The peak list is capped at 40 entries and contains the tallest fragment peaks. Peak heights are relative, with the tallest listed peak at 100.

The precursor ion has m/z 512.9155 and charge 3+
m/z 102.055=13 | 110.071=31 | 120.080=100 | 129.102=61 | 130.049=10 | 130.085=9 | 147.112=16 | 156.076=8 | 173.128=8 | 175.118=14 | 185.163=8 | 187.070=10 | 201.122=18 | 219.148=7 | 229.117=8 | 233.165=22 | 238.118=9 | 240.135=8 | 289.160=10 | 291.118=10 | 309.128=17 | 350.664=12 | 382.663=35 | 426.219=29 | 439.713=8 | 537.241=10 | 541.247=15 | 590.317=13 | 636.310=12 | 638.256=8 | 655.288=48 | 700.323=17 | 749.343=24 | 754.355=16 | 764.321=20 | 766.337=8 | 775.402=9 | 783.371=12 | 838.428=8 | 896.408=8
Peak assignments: y1 = 175.12 | y2 = 289.16 | y3 = 426.22 | y4 = 541.25 | y5 = 655.29 | y6 = 754.36 | b3 = 309.13 | b5 = 537.24 | b6 = 636.31 | b7 = 783.37 | y5-NH3 = 638.26 | b3-H2O = 291.12 | int. ID-CO = 201.12 | int. ID = 229.12 | H immonium = 110.07 | F immonium = 120.08
ID: GNHIDVFVNDHNR - very high
Modified residues: none | Elemental formula: C65H97N23O21 | Monoisotopic mass: 1535.7229 Da | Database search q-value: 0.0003 | Protein: Cell wall hydrolase (GXM18_15210, A0ABX6J9D7) | Protein positions: 677-689

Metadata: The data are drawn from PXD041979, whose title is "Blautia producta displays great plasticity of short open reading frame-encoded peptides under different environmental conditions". Taxonomy: Blautia producta ATCC 27340 = DSM 2950. Conditions of this sample: strain: DSM 2950; genome: CP039126; material: cells; time: exponential phase; medium: YCFA; extract: low-molecular-weight fraction, basic depletion (ACN/TEAB). The sample was digested using trypsin. The spectra were recorded with HCD fragmentation.